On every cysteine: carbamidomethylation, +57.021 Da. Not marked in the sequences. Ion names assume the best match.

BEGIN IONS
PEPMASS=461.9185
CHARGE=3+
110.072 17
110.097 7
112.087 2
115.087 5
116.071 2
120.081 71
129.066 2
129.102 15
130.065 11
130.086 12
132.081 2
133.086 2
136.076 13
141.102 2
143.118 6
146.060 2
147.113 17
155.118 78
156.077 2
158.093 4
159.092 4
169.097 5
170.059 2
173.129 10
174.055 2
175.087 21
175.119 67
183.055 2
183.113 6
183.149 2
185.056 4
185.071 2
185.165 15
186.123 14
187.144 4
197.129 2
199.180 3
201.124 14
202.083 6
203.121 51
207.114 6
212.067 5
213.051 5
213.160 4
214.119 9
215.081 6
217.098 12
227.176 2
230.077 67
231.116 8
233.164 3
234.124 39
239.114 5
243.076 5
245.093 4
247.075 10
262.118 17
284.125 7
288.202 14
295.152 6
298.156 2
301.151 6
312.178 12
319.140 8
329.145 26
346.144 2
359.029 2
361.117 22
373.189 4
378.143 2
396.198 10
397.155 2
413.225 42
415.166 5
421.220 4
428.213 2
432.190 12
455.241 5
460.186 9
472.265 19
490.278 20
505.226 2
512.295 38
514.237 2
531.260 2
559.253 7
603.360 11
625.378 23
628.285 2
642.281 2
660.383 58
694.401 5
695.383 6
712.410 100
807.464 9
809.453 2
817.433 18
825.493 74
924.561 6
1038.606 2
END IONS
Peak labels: 175.119 y1 +R, 312.178 y2 +H, 413.225 y3 +T, 207.114 y3++, 512.295 y4 +V, 625.378 y5 +L, 712.410 y6 +S, 825.493 y7 +L, 924.561 y8 +V, 1038.606 y9 +N, 231.116 b2 +VM, 346.144 b3 +D, 460.186 b4 +N, 559.253 b5 +V, 158.093 y1-NH3, 295.152 y2-NH3, 396.198 y3-NH3, 694.401 y6-H2O, 695.383 y6-NH3, 203.121 a2, 432.190 a4, 531.260 a5, 329.145 int(DNV), 361.117 int(MDN), 110.072 imm(H), 112.087 imm(R-NH3)
Plausible peptides: {"VMDNVLSLVTHR": "99%"}
Mods: none
Formula: C59H102N18O18S
Explained intensity: 42%
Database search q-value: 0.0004
Neutral mass: 1382.734 Da
Specificity: one end was not made by the enzyme
Order not shown by the fragments: V1-M2

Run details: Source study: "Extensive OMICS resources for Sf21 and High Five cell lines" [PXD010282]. Species in the dataset: Spodoptera frugiperda and Trichoplusia ni. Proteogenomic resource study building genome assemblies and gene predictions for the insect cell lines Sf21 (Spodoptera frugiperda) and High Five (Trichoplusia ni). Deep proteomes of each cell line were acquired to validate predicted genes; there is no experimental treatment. Recorded for this sample: strain: Sf21; material: cells; extract: tryptic peptides, high pH reversed-phase prefractionated; method: MaxQuant Andromeda peak list, HCD FTMS. Digestion enzyme: trypsin. Multiply charged fragments may be listed at their singly charged m/z, since the data were charge-deconvoluted.